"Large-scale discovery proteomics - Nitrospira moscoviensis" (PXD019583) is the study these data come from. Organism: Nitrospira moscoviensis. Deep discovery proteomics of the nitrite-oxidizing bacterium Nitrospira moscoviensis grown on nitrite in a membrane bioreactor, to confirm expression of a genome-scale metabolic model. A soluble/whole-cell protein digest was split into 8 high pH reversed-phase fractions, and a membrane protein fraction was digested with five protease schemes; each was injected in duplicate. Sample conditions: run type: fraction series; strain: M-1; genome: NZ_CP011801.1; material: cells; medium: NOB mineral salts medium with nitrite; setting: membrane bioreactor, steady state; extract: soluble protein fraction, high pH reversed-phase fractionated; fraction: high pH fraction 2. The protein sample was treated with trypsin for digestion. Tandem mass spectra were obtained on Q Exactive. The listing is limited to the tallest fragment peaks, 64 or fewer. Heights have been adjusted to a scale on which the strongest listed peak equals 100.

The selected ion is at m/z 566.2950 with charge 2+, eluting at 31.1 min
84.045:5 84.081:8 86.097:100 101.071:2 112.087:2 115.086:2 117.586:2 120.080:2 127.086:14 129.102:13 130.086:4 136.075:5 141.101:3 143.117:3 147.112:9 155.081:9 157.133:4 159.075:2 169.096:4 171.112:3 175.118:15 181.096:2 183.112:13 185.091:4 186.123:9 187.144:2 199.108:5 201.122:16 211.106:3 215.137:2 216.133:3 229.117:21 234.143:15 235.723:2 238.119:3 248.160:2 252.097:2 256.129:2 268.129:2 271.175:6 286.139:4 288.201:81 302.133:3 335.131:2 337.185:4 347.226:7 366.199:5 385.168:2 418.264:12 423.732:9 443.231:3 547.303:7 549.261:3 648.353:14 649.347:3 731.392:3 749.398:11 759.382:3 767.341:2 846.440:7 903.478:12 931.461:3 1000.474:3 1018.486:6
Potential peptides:
- LDGPTTEALSK	0.99
Precursor error: -5.7 ppm | Protein: Cyanate hydratase (cynS, A0A0K2GAS4) | Precursor neutral mass: 1130.575 Da | Cleavage: one end was not made by the enzyme | Stretches of unproven order: none
Annotated peaks:
| m/z | ion |
|---|---|
| 84.05 | E-H2O immonium |
| 84.08 | K-NH3 immonium |
| 86.10 | L/I immonium |
| 127.09 | internal-GP-CO |
| 129.10 | y1-H2O |
| 130.09 | y1-NH3 |
| 147.11 | y1 |
| 155.08 | internal-GP |
| 171.11 | internal-PT-CO |
| 181.10 | internal-PT-H2O |
| 199.11 | internal-PT |
| 201.12 | a2 |
| 211.11 | b2-H2O |
| 216.13 | y2-H2O |
| 229.12 | b2 |
| 234.14 | y2 |
| 238.12 | internal-GPT-H2O |
| 256.13 | internal-GPT |
| 268.13 | b3-H2O |
| 286.14 | b3 |
| 302.13 | internal-TEA |
| 347.23 | y3 |
| 366.20 | y7-H2O 2+ |
| 418.26 | y4 |
| 423.73 | y8 2+ |
| 443.23 | y9-H2O 2+ |
| 547.30 | y5 |
| 648.35 | y6 |
| 731.39 | y7-H2O |
| 749.40 | y7 |
| 767.34 | b8-H2O |
| 846.44 | y8 |
| 903.48 | y9 |
| 1000.47 | y10-H2O |
| 1018.49 | y10 |